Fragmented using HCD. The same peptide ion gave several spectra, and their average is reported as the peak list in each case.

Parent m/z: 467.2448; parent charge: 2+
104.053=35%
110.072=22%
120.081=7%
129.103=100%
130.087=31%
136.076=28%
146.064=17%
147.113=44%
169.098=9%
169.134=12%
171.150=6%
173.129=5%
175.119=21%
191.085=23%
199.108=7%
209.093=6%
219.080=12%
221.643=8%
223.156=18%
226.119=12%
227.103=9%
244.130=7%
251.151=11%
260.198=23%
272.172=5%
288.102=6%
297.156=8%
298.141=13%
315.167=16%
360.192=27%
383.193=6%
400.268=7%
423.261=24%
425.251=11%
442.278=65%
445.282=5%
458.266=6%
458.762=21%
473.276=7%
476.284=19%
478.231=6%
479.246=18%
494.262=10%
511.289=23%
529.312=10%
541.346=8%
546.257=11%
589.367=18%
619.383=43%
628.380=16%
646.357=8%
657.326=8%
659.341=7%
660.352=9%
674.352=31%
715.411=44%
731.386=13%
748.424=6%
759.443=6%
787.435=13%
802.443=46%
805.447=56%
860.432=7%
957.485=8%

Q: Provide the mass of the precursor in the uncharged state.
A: Using (m/z − 1.00728) × 2, the mass is 932.475 Da.

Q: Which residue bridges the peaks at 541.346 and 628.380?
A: Observed difference: 87.034. Matching residue: serine (S). Residue mass: 87.032.

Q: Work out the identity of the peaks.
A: y1 175.12, y4 442.28, y4²⁺ 221.64, y5 541.35, y6 628.38, y7 715.41, y8 802.44, b2 219.08, y4-NH3 425.25, b3-H2O 288.10, a2 191.09, M immonium 104.05

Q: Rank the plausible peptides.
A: MSSSVPVAR - high, 99%